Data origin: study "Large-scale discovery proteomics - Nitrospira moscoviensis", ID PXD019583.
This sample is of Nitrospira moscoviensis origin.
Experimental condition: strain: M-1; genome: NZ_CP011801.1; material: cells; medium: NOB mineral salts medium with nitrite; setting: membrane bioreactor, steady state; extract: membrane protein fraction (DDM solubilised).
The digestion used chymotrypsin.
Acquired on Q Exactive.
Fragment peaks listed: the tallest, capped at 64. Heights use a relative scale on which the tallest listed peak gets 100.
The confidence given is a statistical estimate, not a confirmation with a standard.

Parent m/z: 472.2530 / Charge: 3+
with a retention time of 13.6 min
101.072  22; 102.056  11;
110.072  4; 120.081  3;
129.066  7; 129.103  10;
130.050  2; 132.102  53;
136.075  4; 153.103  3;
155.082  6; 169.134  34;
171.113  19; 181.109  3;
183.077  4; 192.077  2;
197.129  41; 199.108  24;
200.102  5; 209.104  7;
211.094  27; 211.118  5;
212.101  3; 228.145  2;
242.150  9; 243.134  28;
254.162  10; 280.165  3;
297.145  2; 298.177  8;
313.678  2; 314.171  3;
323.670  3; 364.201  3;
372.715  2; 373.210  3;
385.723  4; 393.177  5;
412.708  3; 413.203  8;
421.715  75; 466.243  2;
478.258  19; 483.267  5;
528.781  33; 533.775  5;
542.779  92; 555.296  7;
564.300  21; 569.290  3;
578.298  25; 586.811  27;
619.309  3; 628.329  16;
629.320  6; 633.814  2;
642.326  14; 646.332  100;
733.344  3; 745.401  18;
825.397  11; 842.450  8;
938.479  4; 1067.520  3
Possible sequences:
  ARQRNTDLEAQL: 0.99
Elemental formula: C57H99N21O21
Theoretical neutral mass: 1413.7324 Da
Precursor error: +3.3 ppm
Intensity explained: 45%
Taxon: Nitrospira moscoviensis
Residues the ladder does not order: A1-R2, Q3-N5
Labelled peaks: {"542.779": "b9²⁺", "421.715": "b7²⁺", "132.102": "y1", "243.134": "y2-NH3", "578.298": "b10²⁺", "101.072": "immonium Q", "478.258": "b8²⁺", "642.326": "b11²⁺", "825.397": "b7-NH3", "102.056": "immonium E", "242.150": "y2-H2O", "413.203": "b7-NH3²⁺", "533.775": "b9-H2O²⁺", "211.118": "b2-NH3", "200.102": "internal AQ", "938.479": "b8-NH3", "314.171": "y3-NH3", "569.290": "b10-H2O²⁺", "364.201": "b6²⁺", "412.708": "b7-H2O²⁺", "1067.520": "b9-NH3", "228.145": "b2", "466.243": "prec-H2O³⁺", "633.814": "b11-NH3²⁺", "313.678": "b5²⁺"}